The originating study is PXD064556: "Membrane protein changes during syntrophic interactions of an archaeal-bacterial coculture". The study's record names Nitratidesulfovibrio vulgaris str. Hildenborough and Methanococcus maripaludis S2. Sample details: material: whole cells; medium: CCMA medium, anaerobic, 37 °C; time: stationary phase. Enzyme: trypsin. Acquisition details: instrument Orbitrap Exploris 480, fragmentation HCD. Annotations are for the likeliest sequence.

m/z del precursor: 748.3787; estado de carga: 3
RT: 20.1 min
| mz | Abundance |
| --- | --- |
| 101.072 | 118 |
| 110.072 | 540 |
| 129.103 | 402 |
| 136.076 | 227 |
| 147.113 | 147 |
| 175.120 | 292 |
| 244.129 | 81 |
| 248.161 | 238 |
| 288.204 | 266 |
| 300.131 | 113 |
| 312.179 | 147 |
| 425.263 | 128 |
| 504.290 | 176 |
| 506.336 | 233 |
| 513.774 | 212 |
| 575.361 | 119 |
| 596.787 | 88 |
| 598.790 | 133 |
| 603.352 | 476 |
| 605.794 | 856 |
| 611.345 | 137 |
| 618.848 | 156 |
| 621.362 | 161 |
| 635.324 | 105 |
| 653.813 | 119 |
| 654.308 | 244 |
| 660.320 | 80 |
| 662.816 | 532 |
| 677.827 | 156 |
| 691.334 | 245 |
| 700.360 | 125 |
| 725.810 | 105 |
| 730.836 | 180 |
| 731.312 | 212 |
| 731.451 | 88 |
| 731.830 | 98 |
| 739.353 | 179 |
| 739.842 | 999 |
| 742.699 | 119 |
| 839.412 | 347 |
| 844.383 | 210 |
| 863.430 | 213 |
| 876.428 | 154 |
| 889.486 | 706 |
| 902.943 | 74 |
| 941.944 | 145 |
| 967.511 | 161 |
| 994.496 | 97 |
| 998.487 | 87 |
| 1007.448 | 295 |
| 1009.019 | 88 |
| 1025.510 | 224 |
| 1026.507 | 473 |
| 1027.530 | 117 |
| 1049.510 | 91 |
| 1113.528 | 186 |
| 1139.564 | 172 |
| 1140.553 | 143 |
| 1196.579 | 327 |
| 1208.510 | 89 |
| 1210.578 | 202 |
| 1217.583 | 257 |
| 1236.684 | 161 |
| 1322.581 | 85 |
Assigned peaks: 147.113 y1 | 248.161 y2 | 889.486 y8 | 513.774 y9++ | 1236.684 y11 | 618.848 y11++ | 844.383 b8 | 1007.448 b9 | 1217.583 b11 | 677.827 b12++ | 876.428 b16++ | 941.944 b17++ | 998.487 b18++ | 129.103 y1-H2O | 1049.510 y19-NH3++ | 742.699 precursor-NH3+++ | 101.072 imm. Q | 110.072 imm. H | 136.076 imm. Y
Best hit: KQDGNETAYPIHPSNVMITK
Conf.: 0.90
Modified residues: none; Monoisotopic mass: 2242.1052 Da; Precursor error: +4.0 ppm; Species: Methanococcus maripaludis; Precursor neutral mass: 2242.114 Da; Order taken from the database: K1-A8, P10-I11, P13-V16
Likely co-fragmented peptide: NGQGGDKGFSMELR (2+), giving 175.120 y1 | 288.204 y2 | 300.131 b3 | 635.324 y5 | 839.412 y7 | 967.511 y8 | 1196.579 y11 | 1208.510 b12